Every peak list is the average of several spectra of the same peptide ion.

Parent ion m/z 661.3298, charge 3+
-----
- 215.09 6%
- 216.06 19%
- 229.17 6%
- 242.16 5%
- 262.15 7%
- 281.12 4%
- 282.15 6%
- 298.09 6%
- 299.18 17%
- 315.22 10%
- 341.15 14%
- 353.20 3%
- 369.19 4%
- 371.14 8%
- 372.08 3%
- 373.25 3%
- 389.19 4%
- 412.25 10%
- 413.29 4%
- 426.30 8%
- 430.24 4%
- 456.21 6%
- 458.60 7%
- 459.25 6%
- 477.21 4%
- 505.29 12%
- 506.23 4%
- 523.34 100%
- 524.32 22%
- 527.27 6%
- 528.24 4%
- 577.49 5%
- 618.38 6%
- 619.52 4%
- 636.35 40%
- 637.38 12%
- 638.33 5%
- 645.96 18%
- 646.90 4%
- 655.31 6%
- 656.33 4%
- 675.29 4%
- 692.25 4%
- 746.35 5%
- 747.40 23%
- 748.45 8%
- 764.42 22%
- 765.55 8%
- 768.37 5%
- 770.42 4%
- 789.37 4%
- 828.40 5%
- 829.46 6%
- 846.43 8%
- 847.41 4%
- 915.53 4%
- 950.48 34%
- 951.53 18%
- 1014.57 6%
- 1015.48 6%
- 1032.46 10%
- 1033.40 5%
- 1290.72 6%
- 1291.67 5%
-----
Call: NTTLFDPGWWQL[Label:13C(6)]PGSEK (confidence 0.98)
PTMs: a heavy SILAC label on L12
Chemical formula: C86[13C]6H130N22O27
Calculated monoisotopic mass: 1980.9677 Da
Matched intensity: 48%
Source protein: Peptidoglycan D,D-transpeptidase MrdA (mrdA, P0AD65)
Position in protein: 349-365
Organism: Escherichia coli
Order taken from the database: N1-T2, T3-L4, F5-D6, L12-K17
Fragment ions: 636.35 y6+, 764.42 y7+, 950.48 y8+, 1290.72 y11+, 645.96 y11++, 216.06 b2+, 430.24 b4+, 692.25 b6+, 789.37 b7+, 846.43 b8+, 1032.46 b9+, 618.38 y6-H2O+, 746.35 y7-H2O+, 747.40 y7-NH3+, 299.18 b3-H2O+, 412.25 b4-H2O+, 675.29 b6-NH3+, 828.40 b8-H2O+, 1015.48 b9-NH3+, 637.38 y6+ iso1, 748.45 y7-NH3+ iso1, 765.55 y7+ iso1, 847.41 b8+ iso1, 951.53 y8+ iso1, 1033.40 b9+ iso1, 1291.67 y11+ iso1

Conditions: The origin of the sample is Escherichia coli. The data were collected using HCD fragmentation. The fragment scans are low resolution (about ±0.5 m/z).